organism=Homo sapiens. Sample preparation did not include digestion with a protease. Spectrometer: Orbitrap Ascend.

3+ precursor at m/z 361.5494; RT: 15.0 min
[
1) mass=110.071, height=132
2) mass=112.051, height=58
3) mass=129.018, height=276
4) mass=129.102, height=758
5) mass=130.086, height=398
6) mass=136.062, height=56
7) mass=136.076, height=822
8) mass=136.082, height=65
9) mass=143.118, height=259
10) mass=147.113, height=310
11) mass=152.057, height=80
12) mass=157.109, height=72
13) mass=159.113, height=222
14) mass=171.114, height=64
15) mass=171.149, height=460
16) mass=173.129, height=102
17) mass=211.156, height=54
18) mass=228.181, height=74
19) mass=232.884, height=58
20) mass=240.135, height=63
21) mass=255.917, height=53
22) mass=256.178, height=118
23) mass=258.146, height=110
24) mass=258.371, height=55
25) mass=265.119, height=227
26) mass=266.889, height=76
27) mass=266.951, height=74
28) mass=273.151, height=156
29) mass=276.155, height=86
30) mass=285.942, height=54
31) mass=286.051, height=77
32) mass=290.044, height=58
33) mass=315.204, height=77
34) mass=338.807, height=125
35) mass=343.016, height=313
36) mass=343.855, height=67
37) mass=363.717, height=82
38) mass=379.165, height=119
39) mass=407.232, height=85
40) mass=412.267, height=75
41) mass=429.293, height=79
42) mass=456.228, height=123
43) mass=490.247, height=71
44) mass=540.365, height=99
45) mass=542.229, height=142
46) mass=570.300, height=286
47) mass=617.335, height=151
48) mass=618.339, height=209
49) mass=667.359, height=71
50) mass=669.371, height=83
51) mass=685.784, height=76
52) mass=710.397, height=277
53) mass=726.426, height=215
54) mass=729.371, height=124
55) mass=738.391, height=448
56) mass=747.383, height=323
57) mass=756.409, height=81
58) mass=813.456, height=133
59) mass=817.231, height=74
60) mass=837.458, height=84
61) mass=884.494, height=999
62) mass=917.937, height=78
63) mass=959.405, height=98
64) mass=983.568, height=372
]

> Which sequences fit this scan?
VVASPRASPAK (0.99)

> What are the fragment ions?
129.102: y1-18
130.086: y1-17
147.113: y1
171.149: a2
240.135: int(VAS-18)
258.146: int(VAS)
315.204: y3
363.717: y7^2
407.232: y8^2
726.426: y7
813.456: y8
884.494: y9
983.568: y10

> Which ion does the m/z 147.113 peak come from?
m/z 147.113 represents y1, namely the last residue (K), charge 1+.

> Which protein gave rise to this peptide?
E3 ubiquitin-protein ligase TRIM32 (TRIM32, Q13049), residues 332 to 342.